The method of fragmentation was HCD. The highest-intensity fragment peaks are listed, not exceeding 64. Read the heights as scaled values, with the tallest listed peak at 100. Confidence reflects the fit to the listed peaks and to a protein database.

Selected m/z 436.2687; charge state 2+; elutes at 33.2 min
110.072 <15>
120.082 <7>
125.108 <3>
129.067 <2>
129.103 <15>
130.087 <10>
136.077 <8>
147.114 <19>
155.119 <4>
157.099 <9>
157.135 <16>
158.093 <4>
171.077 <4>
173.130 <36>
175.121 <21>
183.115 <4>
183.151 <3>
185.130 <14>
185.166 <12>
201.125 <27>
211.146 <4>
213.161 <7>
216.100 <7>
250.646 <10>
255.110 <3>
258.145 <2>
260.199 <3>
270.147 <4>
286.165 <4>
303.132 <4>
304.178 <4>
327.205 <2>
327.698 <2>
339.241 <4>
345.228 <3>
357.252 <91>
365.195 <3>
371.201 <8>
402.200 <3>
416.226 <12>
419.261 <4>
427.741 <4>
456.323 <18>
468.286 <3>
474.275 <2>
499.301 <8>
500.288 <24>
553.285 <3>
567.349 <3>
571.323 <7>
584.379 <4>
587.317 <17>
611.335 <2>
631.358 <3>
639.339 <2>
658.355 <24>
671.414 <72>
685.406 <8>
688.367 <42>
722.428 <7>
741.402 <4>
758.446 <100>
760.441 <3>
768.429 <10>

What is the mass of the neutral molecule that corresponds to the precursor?
870.523 Da; that is (m/z − 1.00728) times 2.

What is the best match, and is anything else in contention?
LSSQVPLK, 99%

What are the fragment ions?
y7+ 758.446, y3+ 357.252, y6+ 671.414, a2+ 173.130, b2+ 201.125, y1+ 147.114, y4+ 456.323, y1-H2O+ 129.103, y1-NH3+ 130.087, int(SQ) 216.100, int(PL) 211.146, y5+ 584.379, int(SSQ) 303.132, b3-H2O+ 270.147, b2-H2O+ 183.115, y3-H2O+ 339.241, int(SSQV) 402.200, y2+ 260.199, int(PL-CO) 183.151, y5-NH3+ 567.349, y6-H2O++ 327.205, y6-NH3++ 327.698

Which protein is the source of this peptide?
DNA-dependent protein kinase catalytic subunit (PRKDC, P78527), residues 3151 to 3158.

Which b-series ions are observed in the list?
b2.

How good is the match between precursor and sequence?
The calculated m/z comes out at 436.2660, for an error of +6.2 ppm.